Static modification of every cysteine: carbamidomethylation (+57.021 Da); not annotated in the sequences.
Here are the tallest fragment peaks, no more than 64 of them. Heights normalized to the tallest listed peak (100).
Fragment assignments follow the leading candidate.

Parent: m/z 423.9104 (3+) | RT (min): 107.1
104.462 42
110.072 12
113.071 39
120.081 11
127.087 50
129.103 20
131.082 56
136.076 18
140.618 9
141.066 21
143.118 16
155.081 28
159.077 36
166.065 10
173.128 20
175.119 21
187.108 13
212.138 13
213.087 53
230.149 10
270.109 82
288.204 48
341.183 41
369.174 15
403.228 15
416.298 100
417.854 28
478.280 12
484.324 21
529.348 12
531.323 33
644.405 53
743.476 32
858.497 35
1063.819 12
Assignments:
416.298,y3
531.323,y4
644.405,y5
743.476,y6
858.497,y7
478.280,y8++
159.077,b2
129.103,y1-H2O
141.066,b2-H2O
131.082,a2
230.149,a3
270.109,int GPD
369.174,int VGPD
ID: GTVGPDVIDIRK - firm
Formula: C55H96N16O18 | Matched intensity: 49% | Bond coverage: 7 of 11 | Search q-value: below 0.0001 | Source protein: Citrate synthase (gltA, A0ABR4RII2) | Position in protein: 26-37 | Species: Bordetella bronchiseptica

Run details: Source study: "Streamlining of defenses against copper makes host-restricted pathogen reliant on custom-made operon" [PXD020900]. Taxon: Bordetella bronchiseptica. The sample: material: cells; medium: Stainer-Scholte medium. Protein digestion was performed with trypsin. The mass spectrometer used for acquisition was Q Exactive.